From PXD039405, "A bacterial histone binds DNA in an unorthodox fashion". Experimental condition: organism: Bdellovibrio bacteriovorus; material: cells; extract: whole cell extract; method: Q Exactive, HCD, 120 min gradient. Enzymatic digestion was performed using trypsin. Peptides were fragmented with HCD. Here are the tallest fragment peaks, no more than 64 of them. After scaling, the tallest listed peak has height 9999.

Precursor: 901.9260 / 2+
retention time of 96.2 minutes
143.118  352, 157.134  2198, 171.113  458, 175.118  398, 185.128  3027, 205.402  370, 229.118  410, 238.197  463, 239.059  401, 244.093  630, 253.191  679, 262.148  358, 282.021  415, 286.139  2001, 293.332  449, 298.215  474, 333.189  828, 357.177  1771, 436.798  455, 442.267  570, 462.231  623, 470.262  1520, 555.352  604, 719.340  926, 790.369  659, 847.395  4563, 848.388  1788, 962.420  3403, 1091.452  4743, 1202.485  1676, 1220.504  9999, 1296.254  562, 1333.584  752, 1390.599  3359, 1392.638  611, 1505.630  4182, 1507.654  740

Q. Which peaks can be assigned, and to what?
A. y1 +R 175.118, y2 +S 262.148, y3 +A 333.189, y4 +E 462.231, y6 +QE 719.340, y7 +A 790.369, y8 +G 847.395, y9 +D 962.420, y10 +E 1091.452, y11 +E 1220.504, y12 +I 1333.584, y13 +G 1390.599, y14 +D 1505.630, b2 +AL 185.128, b3 +I 298.215, b5 +DG 470.262, y11-H2O 1202.485, a2 157.134, a5 442.267, int GI-CO 143.118, int GI 171.113, int ID 229.118, int DGA 244.093, int IDG 286.139

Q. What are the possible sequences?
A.
1) ALIDGIEEDGAQEEASR [very high, 99%]

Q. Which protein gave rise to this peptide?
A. Uncharacterized protein (B9G79_06805, A0A1Z3N752, Bdellovibrio bacteriovorus), residues 100 to 116.